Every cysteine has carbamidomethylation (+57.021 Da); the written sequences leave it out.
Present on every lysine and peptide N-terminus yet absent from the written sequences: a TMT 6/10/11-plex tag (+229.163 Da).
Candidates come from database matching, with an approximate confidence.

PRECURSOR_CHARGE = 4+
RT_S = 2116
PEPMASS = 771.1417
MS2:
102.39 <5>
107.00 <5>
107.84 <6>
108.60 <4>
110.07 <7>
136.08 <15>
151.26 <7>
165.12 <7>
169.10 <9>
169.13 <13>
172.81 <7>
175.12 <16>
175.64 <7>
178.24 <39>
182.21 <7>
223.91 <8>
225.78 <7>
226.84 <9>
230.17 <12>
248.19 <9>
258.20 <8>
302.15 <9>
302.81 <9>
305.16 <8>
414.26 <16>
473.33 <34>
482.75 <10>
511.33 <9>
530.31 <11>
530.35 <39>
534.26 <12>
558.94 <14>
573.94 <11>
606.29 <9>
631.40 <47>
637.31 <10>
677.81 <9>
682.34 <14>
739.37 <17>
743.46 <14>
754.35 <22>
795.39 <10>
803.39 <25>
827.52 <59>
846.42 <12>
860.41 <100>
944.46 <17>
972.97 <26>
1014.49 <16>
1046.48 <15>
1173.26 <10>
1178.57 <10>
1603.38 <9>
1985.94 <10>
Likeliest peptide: REQGYTPSGTGNQNPAGM(ox)YPVTGPK - 0.99
Modifications: oxidation on M18; Formula: C127[13C]8H211N35[15N]2O43S; Error: -0.5 ppm; Bond coverage: 12 of 24; Protein: LIM zinc-binding domain-containing protein (LPP, A0ABI8AAJ6); Residues: 353-377; Measured neutral mass: 3080.538 Da; Residues the ladder does not order: R1-T6, P7-G11, P15-A16, P20-V21, P24-K25
Annotated peaks:
136.08: Imm-Y
169.10: int(PA)
230.17: intact tag
414.26: y6(2+)
473.33: y2
482.75: b6(2+)
530.35: y3
631.40: y4
682.34: b11(2+)
739.37: b12(2+)
803.39: b13(2+)
827.52: y6
860.41: b14(2+)
944.46: b16(2+)
972.97: b17(2+)
1046.48: b18(2+)

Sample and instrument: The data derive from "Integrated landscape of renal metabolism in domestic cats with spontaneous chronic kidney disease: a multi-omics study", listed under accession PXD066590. Sample species: Felis catus. Sample conditions: material: kidney medulla. Proteolysis: trypsin. Instrument | Orbitrap Fusion Lumos.